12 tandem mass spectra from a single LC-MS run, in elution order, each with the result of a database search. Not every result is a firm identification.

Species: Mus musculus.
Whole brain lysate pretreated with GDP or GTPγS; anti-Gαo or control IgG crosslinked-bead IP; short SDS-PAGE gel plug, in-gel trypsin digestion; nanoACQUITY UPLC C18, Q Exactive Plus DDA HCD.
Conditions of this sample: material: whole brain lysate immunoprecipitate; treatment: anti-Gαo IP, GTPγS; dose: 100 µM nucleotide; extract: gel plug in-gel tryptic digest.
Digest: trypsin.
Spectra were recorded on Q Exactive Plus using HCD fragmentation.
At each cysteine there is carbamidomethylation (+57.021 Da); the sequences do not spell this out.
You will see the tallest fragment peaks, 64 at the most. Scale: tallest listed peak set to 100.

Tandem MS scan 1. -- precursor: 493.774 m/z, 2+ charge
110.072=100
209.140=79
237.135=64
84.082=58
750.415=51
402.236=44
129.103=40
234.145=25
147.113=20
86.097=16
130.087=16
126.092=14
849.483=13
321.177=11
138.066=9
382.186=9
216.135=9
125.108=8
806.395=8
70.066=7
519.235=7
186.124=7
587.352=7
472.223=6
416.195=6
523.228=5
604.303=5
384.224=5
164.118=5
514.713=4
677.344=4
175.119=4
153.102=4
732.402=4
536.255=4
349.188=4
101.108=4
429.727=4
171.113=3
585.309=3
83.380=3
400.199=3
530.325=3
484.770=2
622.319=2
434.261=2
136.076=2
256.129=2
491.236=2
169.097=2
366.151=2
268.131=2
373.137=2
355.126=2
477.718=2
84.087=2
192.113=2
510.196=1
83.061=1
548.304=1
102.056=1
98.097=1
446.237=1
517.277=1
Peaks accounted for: y(1) 147.113; y(2) 234.145; y(4) 402.236; y(5) 530.325; y(6) 587.352; y(7) 750.415; y(8) 849.483; b(2) 237.135; b(3) 400.199; y(1)-H2O 129.103; y(1)-NH3 130.087; y(2)-H2O 216.135; y(4)-H2O 384.224; y(7)-H2O 732.402; b(3)-H2O 382.186; a(2) 209.140; p-H2O^2+ 484.770; int(PA) 169.097; int(GK) 186.124; int(PAS) 256.129; int(YGK) 349.188; int(YGKP) 446.237; imm P 70.066; imm K-NH3 84.082; imm K 101.108; imm H 110.072; imm Y 136.076
Call: HVYGKPASK
Confidence: very high, 99%
PTMs: none; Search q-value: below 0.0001; Precursor neutral mass: 985.533 Da; Stretches of unproven order: P6-A7

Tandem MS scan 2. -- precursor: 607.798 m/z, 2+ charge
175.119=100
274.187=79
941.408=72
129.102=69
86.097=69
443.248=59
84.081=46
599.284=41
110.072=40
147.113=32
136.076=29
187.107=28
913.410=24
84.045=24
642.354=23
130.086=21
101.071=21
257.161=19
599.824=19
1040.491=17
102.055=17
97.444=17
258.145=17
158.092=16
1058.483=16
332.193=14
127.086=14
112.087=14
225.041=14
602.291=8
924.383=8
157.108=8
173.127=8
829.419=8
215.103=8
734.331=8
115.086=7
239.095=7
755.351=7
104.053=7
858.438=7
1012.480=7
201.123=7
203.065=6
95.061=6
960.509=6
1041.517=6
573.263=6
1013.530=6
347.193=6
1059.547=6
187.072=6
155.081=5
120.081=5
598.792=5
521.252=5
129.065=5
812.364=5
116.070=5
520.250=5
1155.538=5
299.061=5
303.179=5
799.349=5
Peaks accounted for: y(1) 175.119; y(2) 274.187; y(10) 1058.483; b(5) 521.252; b(7) 755.351; b(8) 812.364; b(9) 941.408; b(10) 1040.491; y(1)-H2O 157.108; y(1)-NH3 158.092; y(2)-NH3 257.161; b(9)-NH3 924.383; a(9) 913.410; a(10) 1012.480; p-H2O^2+ 598.792; p-NH3^2+ 599.284; imm E-H2O 84.045; imm E 102.055; imm R-NH3 112.087; imm Y 136.076
Call: RGGSYYAGEVR
Confidence: very high, 99%
PTMs: none; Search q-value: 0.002; Precursor neutral mass: 1213.581 Da; Stretches of unproven order: G2-Y5, Y6-A7

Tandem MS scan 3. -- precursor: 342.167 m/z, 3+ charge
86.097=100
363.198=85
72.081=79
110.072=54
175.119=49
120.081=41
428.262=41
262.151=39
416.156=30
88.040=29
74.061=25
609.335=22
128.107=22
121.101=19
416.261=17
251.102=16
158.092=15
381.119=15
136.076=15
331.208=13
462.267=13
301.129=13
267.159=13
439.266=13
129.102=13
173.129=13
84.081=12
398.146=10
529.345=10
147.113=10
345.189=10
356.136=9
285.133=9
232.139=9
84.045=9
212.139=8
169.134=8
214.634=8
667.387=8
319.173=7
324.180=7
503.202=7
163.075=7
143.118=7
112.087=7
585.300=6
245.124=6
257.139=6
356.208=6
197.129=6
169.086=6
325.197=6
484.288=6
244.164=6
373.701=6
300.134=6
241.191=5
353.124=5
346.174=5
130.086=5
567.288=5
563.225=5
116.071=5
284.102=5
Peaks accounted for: y(1) 175.119; y(2) 262.151; y(3) 363.198; y(4) 462.267; y(5) 609.335; y(6)^2+ 373.701; b(3) 416.156; b(4) 563.225; y(1)-NH3 158.092; y(2)-NH3 245.124; y(3)-H2O 345.189; y(3)-NH3 346.174; b(3)-H2O 398.146; a(1) 88.040; a(2) 251.102; int(HF-CO) 257.139; int(HF) 285.133; int(YH) 301.129; imm V 72.081; imm T 74.061; imm H 110.072; imm R-NH3 112.087; imm F 120.081; imm Y 136.076
Call: DYHFVTSR
Confidence: very high, 99%
PTMs: none; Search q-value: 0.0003; Precursor neutral mass: 1023.479 Da; Stretches of unproven order: D1-Y2

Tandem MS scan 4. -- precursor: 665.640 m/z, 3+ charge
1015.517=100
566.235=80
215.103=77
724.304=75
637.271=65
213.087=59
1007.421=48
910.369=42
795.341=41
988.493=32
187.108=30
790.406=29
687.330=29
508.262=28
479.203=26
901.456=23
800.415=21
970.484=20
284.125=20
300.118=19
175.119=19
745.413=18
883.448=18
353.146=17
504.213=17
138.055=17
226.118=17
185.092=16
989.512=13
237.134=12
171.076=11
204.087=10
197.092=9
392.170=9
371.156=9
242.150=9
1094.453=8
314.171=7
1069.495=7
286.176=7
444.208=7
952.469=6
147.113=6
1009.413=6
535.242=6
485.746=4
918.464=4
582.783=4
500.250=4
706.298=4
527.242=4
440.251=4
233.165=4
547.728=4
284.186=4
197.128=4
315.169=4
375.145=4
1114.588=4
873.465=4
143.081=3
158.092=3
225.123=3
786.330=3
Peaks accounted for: y(1) 175.119; y(3) 392.170; y(4) 479.203; y(5) 566.235; y(6) 637.271; y(7) 724.304; y(8) 795.341; y(9) 910.369; y(10) 1007.421; y(10)^2+ 504.213; y(11) 1094.453; y(11)^2+ 547.728; b(7) 687.330; b(8) 800.415; b(9) 901.456; b(10) 988.493; y(1)-NH3 158.092; y(3)-NH3 375.145; y(7)-H2O 706.298; b(2)-H2O 226.118; b(4)-H2O 440.251; b(9)-H2O 883.448; b(10)-H2O 970.484; b(10)-H2O^2+ 485.746; a(9) 873.465; int(SP) 185.092; int(PD) 213.087; int(PDA) 284.125; int(SPD) 300.118; int(SPDA) 371.156
Call: KDLTGGDLTSPDASASSCGR
Confidence: very high, 99%
PTMs: only the fixed ones; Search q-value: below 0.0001; Precursor neutral mass: 1993.898 Da; Stretches of unproven order: K1-D7, C18-G19

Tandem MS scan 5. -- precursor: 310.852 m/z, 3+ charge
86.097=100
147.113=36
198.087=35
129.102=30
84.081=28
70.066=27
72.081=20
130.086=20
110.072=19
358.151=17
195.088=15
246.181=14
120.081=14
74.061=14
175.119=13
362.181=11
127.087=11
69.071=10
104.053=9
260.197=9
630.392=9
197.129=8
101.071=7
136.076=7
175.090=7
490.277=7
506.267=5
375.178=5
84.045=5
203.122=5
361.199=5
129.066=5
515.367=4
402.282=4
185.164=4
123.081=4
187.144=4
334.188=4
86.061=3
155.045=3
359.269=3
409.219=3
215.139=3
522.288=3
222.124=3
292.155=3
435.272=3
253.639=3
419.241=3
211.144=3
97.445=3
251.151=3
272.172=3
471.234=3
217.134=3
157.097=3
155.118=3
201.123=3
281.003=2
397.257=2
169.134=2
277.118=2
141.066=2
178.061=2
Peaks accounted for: y(1) 147.113; y(1)^2+ 74.061; y(2) 246.181; y(3) 359.269; b(2) 195.088; b(3) 358.151; b(4) 471.234; y(1)-H2O 129.102; y(1)-NH3 130.086; int(IT-CO) 187.144; int(IT-H2O) 197.129; int(IT) 215.139; imm V 72.081; imm K-NH3 84.081; imm L/I 86.097; imm H 110.072; imm Y 136.076
Call: GHYITIVK
Confidence: very high, 98%
PTMs: none; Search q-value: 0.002; Precursor neutral mass: 929.534 Da; Stretches of unproven order: G1-H2

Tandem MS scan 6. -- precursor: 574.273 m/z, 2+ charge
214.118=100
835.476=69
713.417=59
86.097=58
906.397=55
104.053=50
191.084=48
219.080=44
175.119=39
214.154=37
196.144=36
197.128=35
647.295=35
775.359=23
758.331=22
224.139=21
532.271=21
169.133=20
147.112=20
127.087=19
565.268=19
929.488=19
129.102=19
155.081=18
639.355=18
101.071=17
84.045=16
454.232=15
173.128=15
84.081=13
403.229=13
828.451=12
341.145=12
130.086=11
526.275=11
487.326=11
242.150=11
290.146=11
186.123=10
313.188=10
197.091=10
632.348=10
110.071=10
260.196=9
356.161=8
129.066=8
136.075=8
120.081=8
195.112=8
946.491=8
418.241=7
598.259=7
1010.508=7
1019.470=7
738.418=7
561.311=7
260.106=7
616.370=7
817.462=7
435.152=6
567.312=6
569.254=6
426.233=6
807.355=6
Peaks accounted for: y(1) 175.119; y(2) 290.146; y(3) 403.229; y(4) 532.271; y(5) 647.295; y(6) 775.359; y(7) 906.397; b(2) 242.150; y(6)-NH3 758.331; b(2)-H2O 224.139; b(3)-NH3 356.161; b(5)-H2O 598.259; a(1) 101.071; a(2) 214.154; p-H2O^2+ 565.268; imm E-H2O 84.045; imm L/I 86.097; imm M 104.053
Call: QLMQDELDR
Confidence: very high, 99%
PTMs: none; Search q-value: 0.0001; Precursor neutral mass: 1146.531 Da; Stretches of unproven order: Q1-L2
Another precursor seems to contribute: M(ox)ATDPENIIK/2 at m/z 574.29, with y(1) 147.112; b(2) 219.080; y(2) 260.196; b(4) 435.152; y(4) 487.326; y(5) 616.370; y(6) 713.417; y(8) 929.488

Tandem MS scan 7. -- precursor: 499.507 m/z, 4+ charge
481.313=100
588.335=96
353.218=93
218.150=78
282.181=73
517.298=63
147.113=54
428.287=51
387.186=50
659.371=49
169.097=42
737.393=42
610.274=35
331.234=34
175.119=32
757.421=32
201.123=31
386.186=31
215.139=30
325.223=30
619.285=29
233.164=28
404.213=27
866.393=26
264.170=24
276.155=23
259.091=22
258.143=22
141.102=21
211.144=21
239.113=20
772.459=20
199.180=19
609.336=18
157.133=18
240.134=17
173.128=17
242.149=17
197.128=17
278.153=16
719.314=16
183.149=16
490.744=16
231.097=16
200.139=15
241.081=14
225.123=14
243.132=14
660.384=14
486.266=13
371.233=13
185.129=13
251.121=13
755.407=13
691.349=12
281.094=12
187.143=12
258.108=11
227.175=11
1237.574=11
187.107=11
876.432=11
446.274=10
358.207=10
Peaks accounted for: y(1) 147.113; y(2) 276.155; y(3) 404.213; y(4) 517.298; y(5) 588.335; y(6) 659.371; b(2) 259.091; b(11) 1237.574; b(11)^2+ 619.285; y(2)-H2O 258.143; y(3)-NH3 387.186; b(2)-H2O 241.081; a(2) 231.097; int(VAA) 242.149
Call: EELGHKELEGDVAALQEK
Confidence: high, 90%
PTMs: none; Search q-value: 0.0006; Precursor neutral mass: 1993.999 Da; Stretches of unproven order: L3-D11

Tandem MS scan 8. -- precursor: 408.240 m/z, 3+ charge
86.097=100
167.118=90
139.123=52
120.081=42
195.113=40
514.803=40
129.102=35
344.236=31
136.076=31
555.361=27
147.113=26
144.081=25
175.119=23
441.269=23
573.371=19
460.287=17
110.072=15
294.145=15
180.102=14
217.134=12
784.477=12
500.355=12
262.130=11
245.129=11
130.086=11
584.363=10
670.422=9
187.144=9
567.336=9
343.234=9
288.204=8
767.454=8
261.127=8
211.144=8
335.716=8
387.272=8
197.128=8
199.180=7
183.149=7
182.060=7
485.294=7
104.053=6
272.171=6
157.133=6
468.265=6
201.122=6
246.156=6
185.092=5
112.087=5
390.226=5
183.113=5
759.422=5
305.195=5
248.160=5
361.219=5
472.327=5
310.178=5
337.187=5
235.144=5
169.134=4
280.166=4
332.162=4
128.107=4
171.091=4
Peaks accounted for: y(1) 175.119; y(2) 288.204; y(5)^2+ 305.195; b(8)^2+ 468.265; a(3) 361.219; imm L/I 86.097; imm H 110.072; imm R-NH3 112.087; imm F 120.081
Call: QIFQPLHALR
Confidence: low, 40%
Precursor neutral mass: 1221.698 Da

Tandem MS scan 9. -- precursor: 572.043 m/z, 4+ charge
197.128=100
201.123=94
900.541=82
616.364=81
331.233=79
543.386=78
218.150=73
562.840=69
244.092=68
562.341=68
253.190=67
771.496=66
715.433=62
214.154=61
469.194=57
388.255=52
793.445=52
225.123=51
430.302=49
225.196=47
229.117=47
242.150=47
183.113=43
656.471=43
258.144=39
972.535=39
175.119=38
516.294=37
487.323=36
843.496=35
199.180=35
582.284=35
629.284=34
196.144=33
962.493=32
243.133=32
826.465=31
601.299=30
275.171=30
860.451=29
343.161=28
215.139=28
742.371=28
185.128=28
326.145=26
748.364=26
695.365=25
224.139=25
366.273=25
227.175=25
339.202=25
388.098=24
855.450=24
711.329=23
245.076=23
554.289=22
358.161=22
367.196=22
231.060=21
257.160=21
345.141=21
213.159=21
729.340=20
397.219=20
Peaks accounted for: y(2) 275.171; y(3) 388.255; y(4) 487.323; y(5) 616.364; y(6) 715.433; y(7) 843.496; y(8) 972.535; b(7) 729.340; y(2)-H2O 257.160; y(2)-NH3 258.144; y(7)-NH3 826.465; b(4)-H2O 367.196; b(6)-H2O 582.284; b(7)-H2O 711.329
Call: EAALTNEEVGADLEQVEVLQK
Confidence: high, 90%
PTMs: none; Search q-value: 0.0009; Precursor neutral mass: 2284.143 Da; Stretches of unproven order: E1-E7, E8-L13, Q20-K21

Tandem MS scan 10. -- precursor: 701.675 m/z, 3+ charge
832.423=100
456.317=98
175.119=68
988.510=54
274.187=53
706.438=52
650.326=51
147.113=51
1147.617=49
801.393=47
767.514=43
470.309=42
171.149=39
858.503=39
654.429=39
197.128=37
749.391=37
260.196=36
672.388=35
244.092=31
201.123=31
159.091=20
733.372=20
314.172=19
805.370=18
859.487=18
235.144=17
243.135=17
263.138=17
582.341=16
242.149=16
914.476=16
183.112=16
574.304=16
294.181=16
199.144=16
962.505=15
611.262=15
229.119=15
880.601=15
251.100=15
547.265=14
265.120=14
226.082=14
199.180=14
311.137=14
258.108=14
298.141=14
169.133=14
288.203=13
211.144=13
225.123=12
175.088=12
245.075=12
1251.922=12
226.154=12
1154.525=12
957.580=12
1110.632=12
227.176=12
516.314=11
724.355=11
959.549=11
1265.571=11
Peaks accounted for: y(1) 147.113; y(2) 260.196; y(4) 456.317; y(6) 672.388; y(7) 832.423; y(9) 988.510; b(2) 199.144; b(3) 314.172; b(7) 805.370; a(2) 171.149
Call: VVDTFQDYFGVCSEPVIK
Confidence: very high, 99%
PTMs: only the fixed ones; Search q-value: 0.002; Precursor neutral mass: 2102.003 Da; Stretches of unproven order: T4-D7, Y8-F9, G10-V11, S13-E14, P15-V16

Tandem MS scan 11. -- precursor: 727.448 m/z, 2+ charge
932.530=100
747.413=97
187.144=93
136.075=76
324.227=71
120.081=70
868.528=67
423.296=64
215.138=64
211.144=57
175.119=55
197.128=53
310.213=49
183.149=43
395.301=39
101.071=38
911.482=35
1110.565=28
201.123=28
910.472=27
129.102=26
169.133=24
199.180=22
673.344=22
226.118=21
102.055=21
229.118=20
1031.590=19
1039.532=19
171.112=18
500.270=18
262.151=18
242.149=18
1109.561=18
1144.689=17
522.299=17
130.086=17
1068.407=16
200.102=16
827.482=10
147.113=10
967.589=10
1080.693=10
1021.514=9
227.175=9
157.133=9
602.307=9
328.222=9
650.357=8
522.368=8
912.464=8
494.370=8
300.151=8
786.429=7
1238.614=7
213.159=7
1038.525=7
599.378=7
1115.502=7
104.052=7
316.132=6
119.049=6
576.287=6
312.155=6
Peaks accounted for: y(1) 147.113; y(8) 932.530; y(9) 1031.590; y(10) 1144.689; b(2) 197.128; b(3) 310.213; b(4) 423.296; b(5) 522.368; y(1)-H2O 129.102; y(1)-NH3 130.086; y(8)-CH4SO 868.528; a(2) 169.133; a(4) 395.301; a(5) 494.370; int(PII) 324.227; int(PIMM(ox)L) 602.307; int(PIMM(ox)LA) 673.344; imm M 104.052
Call: VPIIVPIMM(ox)LAIK
Confidence: low, 50%
Other contenders: VPIIVPIM(ox)MLAIK, low, 40%
The doubt is over which residue is modified.
Precursor neutral mass: 1452.881 Da

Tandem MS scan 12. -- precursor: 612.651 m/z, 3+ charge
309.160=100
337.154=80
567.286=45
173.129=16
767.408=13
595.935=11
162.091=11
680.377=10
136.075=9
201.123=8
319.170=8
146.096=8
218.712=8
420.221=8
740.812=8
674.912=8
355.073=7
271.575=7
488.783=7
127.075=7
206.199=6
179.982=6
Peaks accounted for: y(3) 319.170; y(4) 420.221; y(5) 567.286; y(6) 680.377; y(7) 767.408
Call: TPTSPLEELTSLFTSGR
Confidence: high, 90%
PTMs: none; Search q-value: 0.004; Precursor neutral mass: 1834.931 Da; Stretches of unproven order: T1-T10, S15-R17